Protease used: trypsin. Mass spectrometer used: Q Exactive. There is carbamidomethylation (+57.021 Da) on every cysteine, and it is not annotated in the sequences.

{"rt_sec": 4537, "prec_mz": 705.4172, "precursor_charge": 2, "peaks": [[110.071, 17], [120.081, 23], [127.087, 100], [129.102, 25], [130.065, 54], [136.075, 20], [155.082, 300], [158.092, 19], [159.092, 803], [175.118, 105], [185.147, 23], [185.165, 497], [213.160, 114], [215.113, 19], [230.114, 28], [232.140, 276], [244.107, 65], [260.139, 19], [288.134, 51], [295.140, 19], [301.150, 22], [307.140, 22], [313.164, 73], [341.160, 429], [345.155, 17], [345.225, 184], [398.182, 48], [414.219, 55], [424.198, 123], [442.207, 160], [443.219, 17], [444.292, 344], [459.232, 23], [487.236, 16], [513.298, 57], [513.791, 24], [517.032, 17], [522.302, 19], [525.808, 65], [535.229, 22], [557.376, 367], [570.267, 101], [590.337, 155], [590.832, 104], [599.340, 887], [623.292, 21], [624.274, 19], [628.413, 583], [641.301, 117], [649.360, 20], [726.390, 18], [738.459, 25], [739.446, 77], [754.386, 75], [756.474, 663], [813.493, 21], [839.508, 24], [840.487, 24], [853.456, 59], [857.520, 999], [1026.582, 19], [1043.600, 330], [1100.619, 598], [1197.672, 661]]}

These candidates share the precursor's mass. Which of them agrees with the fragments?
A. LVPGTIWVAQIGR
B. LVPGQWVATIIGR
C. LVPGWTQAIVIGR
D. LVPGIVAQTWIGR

It's C: LVPGWTQAIVIGR. Matched b and y ions: 9 for A, 9 for B, 15 for C and 9 for D.

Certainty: confident
Peak annotations: y1 (175.12), y2 (232.14), y3 (345.23), y4 (444.29), y5 (557.38), y6 (628.41), y7 (756.47), y8 (857.52), y9 (1043.60), y9²⁺ (522.30), y10 (1100.62), y11 (1197.67), y11²⁺ (599.34), b2 (213.16), b8 (853.46), y1-NH3 (158.09), y2-NH3 (215.11), y7-NH3 (739.45), y8-H2O (839.51), y8-NH3 (840.49), y9-H2O²⁺ (513.30), y9-NH3²⁺ (513.79), y11-H2O²⁺ (590.34), y11-NH3²⁺ (590.83), a2 (185.17), internal PG-CO (127.09), internal PG (155.08), internal TQ (230.11), internal GW (244.11), internal WT-CO (260.14), internal WT (288.13), internal TQA (301.15), internal PGW (341.16), internal GWT (345.16), internal PGWT (442.21), internal PGWTQ (570.27), internal PGWTQA (641.30), W immonium (159.09)